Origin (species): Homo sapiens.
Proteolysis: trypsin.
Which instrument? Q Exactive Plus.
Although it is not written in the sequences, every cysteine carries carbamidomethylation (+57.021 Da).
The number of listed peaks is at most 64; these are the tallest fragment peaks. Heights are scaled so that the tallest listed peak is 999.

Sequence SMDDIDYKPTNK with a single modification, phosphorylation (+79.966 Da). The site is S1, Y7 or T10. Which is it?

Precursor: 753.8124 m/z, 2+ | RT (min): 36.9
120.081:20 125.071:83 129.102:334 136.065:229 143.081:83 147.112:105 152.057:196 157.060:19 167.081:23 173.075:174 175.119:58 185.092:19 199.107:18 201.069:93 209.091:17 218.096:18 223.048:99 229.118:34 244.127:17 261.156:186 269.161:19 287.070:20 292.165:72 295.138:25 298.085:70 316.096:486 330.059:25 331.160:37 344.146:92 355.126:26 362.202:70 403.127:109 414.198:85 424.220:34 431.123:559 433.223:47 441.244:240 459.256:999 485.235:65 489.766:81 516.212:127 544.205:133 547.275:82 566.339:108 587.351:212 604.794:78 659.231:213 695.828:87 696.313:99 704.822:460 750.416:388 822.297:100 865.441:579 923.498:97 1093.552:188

S(ph)MDDIDYKPTNK, modified at S1. S1 fits y6+ at 750.416, y7+ at 865.441 and y9+ at 1093.552; the alternative, Y7, fails to. The fragment evidence, y4+ at 459.256, y6+ at 750.416 and y7+ at 865.441, agrees with S1 but not with T10.

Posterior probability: 0.99
Fragment matches:
y4+ 459.256
y7+ 865.441
b4-H3PO4+ 431.123
b3-H3PO4+ 316.096
prec-H3PO4++ 704.822
y6+ 750.416
y1-H2O+ 129.102
y4-H2O+ 441.244
b6-H3PO4+ 659.231
y5+ 587.351
y9+ 1093.552
y2+ 261.156
b5-H3PO4+ 544.205
y1+ 147.112
b7-H3PO4+ 822.297
b2-H3PO4+ 201.069
int DDI 344.146
y9++ 547.275
y8++ 489.766
y10++ 604.794
int YK 292.165
y3+ 362.202
y7++ 433.223
int DI 229.118
y7-H2O++ 424.220
int PT 199.107
y2-NH3+ 244.127